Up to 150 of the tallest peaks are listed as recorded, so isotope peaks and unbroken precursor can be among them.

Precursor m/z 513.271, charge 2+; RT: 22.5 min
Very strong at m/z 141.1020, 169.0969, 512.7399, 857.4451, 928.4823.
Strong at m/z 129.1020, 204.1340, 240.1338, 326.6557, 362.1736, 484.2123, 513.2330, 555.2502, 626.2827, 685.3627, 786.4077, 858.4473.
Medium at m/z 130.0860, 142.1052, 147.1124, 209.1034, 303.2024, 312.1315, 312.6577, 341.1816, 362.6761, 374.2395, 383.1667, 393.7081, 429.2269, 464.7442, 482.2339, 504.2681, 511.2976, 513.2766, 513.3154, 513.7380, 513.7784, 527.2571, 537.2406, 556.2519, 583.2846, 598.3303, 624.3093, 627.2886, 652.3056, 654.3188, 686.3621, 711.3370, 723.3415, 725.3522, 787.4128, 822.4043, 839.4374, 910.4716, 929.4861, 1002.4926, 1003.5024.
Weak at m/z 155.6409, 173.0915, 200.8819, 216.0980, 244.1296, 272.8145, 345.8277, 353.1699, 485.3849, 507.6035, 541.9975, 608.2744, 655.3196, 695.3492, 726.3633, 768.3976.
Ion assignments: 129.1020 -> y1-H2O | 130.0860 -> y1-NH3 | 141.1020 -> a2 | 142.1052 -> a2 isotope | 147.1124 -> y1 | 169.0969 -> b2 | 173.0915 -> internal AT | 204.1340 -> y2 | 209.1034 -> internal HA | 240.1338 -> b3 | 244.1296 -> internal AAT | 303.2024 -> y3 | 312.1315 -> internal SSH | 326.6557 -> b7^2 | 341.1816 -> b4 | 353.1699 -> b8-H2O^2 | 362.1736 -> b8^2 | 362.6761 -> b8^2 isotope | 374.2395 -> y4 | 383.1667 -> internal SSHA | 393.7081 -> y8^2 | 429.2269 -> y9^2 | 464.7442 -> y10^2 | 504.2681 -> p-H2O^2 | 511.2976 -> y5 | 598.3303 -> y6 | 624.3093 -> a7 | 652.3056 -> b7 | 685.3627 -> y7 | 686.3621 -> y7 isotope | 695.3492 -> a8 | 723.3415 -> b8 | 768.3976 -> y8-H2O | 786.4077 -> y8 | 787.4128 -> y8 isotope | 822.4043 -> b9 | 839.4374 -> y9-H2O | 857.4451 -> y9 | 858.4473 -> y9 isotope | 910.4716 -> y10-H2O | 928.4823 -> y10 | 929.4861 -> y10 isotope
Best match: PAATSSHAVGK (confidence 99%)
Modified residues: none; Molecular formula: C43H72N14O15; Calculated monoisotopic mass: 1024.5302 Da; From protein: Reticulon-like protein (Mp_6g03260, A0AAF6BN29); Location: 25-35; Species: Marchantia polymorpha

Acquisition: Sample: Marchantia polymorpha. Protease: trypsin. How were the spectra acquired? On Orbitrap Exploris 480, using HCD.